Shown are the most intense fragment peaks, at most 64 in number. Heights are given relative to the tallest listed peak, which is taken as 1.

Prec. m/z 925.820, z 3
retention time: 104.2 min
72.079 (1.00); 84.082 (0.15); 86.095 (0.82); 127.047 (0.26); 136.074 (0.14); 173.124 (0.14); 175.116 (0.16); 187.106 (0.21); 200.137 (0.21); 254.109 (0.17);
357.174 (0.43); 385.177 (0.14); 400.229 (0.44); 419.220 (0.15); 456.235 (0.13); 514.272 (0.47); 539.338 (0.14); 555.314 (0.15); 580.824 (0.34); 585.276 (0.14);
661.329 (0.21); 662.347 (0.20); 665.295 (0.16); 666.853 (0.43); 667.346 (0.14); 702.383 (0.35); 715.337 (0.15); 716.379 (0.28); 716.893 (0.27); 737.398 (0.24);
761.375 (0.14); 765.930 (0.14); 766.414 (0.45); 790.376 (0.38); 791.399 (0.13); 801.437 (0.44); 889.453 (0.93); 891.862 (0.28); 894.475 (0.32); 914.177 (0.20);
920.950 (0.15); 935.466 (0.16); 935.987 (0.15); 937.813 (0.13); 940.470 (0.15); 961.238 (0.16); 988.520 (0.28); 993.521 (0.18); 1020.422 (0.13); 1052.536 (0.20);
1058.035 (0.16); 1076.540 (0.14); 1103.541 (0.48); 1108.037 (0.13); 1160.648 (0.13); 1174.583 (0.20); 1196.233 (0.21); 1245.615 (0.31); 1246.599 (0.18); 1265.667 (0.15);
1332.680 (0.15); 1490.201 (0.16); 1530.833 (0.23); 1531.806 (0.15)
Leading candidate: DVLNILHNLQGDVVAADVVEFNPQR, probability 99%
Modified residues: none | Bonds covered: 14 of 24 | Measured neutral mass: 2774.438 Da
Explained peaks:
72.079 → V immonium
889.453 → y7
86.095 → L/I immonium
1103.541 → y9
514.272 → y4
400.229 → y3
801.437 → b15(2+)
357.174 → internal VAAD
666.853 → b12(2+)
790.376 → y6
580.824 → b10(2+)
894.475 → b17(2+)
1245.615 → y11
716.379 → b13(2+)
988.520 → y8
1530.833 → b14
661.329 → y5
187.106 → a2
1174.583 → y10
993.521 → b19(2+)
175.116 → y1
555.314 → b5
1332.680 → b12
765.930 → b14(2+)
1160.648 → b10

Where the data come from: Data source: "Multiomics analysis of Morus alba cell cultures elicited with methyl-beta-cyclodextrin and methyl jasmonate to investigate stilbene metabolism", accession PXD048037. Sampled organism(s): Morus alba. Recorded for this sample: material: suspension culture cells; extract: total protein, phenol extraction, tryptic digest. Protein digestion was performed with trypsin. Acquired on 6550 iFunnel Q-TOF LC/MS with CID.